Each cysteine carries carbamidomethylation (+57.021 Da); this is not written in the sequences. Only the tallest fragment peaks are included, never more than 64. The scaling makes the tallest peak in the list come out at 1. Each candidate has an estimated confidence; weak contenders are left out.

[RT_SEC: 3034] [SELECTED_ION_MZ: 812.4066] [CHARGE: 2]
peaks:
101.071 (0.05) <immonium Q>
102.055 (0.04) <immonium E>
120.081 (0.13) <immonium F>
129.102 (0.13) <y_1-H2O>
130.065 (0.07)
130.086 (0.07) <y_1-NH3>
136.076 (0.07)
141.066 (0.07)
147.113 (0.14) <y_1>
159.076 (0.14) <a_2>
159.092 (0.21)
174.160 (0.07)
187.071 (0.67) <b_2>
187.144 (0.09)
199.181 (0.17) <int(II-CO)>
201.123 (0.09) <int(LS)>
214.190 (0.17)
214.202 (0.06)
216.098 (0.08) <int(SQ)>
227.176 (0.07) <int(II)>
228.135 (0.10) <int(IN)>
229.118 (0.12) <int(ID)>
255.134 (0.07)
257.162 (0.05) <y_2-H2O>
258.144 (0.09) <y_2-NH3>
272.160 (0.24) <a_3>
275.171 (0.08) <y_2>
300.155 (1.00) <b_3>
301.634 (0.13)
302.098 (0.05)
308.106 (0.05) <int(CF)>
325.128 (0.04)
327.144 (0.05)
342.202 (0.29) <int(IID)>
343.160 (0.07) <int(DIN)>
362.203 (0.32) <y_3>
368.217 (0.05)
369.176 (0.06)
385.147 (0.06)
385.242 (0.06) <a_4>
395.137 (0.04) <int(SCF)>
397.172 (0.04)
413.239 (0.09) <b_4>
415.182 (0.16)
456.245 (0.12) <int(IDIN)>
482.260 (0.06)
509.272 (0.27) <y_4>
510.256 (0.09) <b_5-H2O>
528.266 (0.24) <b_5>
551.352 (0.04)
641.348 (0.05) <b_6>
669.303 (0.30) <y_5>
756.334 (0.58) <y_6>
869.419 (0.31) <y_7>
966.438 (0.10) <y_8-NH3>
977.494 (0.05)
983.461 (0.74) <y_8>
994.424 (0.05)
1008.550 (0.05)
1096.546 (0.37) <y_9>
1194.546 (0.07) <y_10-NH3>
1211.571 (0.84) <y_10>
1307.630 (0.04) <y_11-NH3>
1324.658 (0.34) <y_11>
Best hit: GEIIDINLSCFSQK
Chance of being right: 0.99
Modifications: only the fixed ones
Chemical formula: C70H114N18O24S
Theoretical neutral mass: 1622.7974 Da
Precursor error: +0.8 ppm
Cleavages seen: 12 of 13
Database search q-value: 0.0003
Source protein: T-kininogen 1 isoform X1 (kng1.S, A0A8J1KTU5)
Protein positions: 239-252
Taxon: Xenopus laevis
Order not shown by the fragments: G1-E2

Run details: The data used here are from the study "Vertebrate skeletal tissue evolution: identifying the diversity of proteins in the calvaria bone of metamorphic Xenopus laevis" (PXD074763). Derived from Xenopus laevis. Sample conditions: material: calvaria bone (frontoparietal); time: stage NF60 (metamorphic tadpole). Peptides were generated by digestion with trypsin. The mass spectrometer used was Q Exactive HF-X, with HCD as the fragmentation method.